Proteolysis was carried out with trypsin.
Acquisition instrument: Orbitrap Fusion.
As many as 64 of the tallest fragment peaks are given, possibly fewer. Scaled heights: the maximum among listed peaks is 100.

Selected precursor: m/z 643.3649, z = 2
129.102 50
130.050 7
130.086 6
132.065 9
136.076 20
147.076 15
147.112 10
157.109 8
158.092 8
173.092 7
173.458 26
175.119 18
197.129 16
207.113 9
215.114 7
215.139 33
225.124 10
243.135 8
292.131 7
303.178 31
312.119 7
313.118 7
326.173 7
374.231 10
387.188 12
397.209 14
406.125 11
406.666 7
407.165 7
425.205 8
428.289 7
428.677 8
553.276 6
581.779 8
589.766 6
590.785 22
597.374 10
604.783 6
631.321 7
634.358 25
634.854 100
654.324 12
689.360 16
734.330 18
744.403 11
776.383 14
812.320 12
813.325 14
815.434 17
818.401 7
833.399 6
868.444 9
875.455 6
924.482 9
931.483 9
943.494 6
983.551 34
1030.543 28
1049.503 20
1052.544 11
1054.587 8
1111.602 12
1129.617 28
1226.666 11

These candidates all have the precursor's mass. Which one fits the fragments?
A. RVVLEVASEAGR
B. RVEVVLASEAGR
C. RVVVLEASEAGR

RVVLEVASEAGR, option A.

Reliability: 99%
Ions assigned: 175.119 is y1 +R, 303.178 is y3 +AG, 689.360 is y7, 818.401 is y8 +E, 931.483 is y9 +L, 1030.543 is y10 +V, 1129.617 is y11 +V, 597.374 is b5, 983.551 is b9, 1054.587 is b10 +A, 1111.602 is b11 +G, 157.109 is y1-H2O, 158.092 is y1-NH3, 215.114 is y2-NH3, 634.358 is prec-H2O 2+, 634.854 is prec-NH3 2+, 387.188 is int EVAS